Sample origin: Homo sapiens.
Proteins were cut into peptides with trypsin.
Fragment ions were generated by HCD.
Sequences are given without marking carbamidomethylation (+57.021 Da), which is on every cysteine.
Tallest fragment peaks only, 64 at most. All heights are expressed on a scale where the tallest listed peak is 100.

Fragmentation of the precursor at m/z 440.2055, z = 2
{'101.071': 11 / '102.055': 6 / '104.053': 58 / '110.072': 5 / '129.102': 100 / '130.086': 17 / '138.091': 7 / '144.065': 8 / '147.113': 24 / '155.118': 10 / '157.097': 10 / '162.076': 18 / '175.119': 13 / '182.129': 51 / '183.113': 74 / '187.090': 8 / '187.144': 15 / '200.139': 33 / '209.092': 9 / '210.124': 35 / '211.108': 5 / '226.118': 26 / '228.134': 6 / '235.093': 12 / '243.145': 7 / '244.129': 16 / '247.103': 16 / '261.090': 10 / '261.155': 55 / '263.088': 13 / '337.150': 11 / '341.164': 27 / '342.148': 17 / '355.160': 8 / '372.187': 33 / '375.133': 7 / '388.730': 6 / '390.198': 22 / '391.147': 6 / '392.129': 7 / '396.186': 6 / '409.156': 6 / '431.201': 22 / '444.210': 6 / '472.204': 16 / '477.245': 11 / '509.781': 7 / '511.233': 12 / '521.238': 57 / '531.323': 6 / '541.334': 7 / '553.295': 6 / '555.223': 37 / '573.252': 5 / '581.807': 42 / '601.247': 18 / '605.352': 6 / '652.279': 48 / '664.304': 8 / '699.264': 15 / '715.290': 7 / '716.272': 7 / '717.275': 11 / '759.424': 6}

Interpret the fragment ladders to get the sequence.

The uncharged mass of the precursor at m/z 440.2055 (2+) is 878.396 Da.

y series, read from the C-terminus, starting from water plus a proton (19.018):
y1 147.113: +128.095 = K
y2 261.155: +114.042 = N
y3 390.198: +129.043 = E
y4 521.238: +131.040 = M
y5 652.279: +131.041 = M
Mass difference, last y ion to MH+: 227.12 = tentatively A + R, or L/I + N, or Q + V, order unknown

Putting the steps together: [227.12]MMENK. This is not a full sequence.

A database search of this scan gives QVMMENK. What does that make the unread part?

227.12 Da is QV, whose residues add up to 227.127.
The peptide's calculated mass is 878.399 Da.

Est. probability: 99%
Ion assignments: y1-H2O+ (129.102); immonium M (104.053); y4+ (521.238); y2+ (261.155); y5+ (652.279); b2-H2O+ (210.124); y3-H2O+ (372.187); a2+ (200.139); b3-H2O+ (341.164); y1+ (147.113); y3+ (390.198); precursor-H2O++ (431.201); b5-H2O+ (601.247); b3-NH3+ (342.148); y1-NH3+ (130.086); b4-H2O+ (472.204); y2-NH3+ (244.129); internal MM (263.088); internal MM-CO (235.093); a1+ (101.071); internal ME (261.090); internal MME (392.129); b6-NH3+ (716.272); internal MEN (375.133); y2-H2O+ (243.145); b6-H2O+ (715.290); immonium E (102.055); b2+ (228.134); b2-NH3+ (211.108)